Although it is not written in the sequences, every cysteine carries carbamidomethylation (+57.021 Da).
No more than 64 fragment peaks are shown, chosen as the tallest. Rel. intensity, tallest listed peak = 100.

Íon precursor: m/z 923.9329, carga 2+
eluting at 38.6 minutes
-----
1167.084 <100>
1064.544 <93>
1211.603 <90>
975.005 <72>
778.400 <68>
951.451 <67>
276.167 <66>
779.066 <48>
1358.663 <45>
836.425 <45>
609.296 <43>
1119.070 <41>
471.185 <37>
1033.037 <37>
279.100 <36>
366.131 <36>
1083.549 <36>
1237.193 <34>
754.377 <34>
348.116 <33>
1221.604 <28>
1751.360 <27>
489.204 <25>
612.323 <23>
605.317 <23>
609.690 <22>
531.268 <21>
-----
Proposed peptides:
#1 AGSDGTFFLDNLFADTR (90%)
Formula: C82H119N21O28 | Theoretical neutral mass: 1845.8533 Da | Precursor mass error: -1.1 ppm | Share of listed intensity explained: 42% | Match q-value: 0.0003 | Protein match: DUF1444 family protein (HNV28_03975, A0A7Y4MPK1) | Protein's organism: Myxococcus xanthus | Stretches of unproven order: A1-T6, N11-L12, F13-D15, T16-R17
Peak labels:
276.17: y2
609.30: y5
836.43: y7
951.45: y8
1064.54: y9
1211.60: y10
1358.66: y11
489.20: b6
471.19: b6-H2O

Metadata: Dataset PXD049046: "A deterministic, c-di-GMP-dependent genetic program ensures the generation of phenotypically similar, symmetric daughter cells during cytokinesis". The sample was sourced from Myxococcus xanthus. Sample conditions: material: cells; treatment: biotin 100 µM and cephalexin 35 µg/ml; time: 4 h; medium: 1% CTT liquid medium; extract: streptavidin enrichment of biotinylated proteins, on-bead tryptic digest. The proteins had been digested by trypsin. Instrument: Orbitrap Exploris 480 (fragmentation by HCD).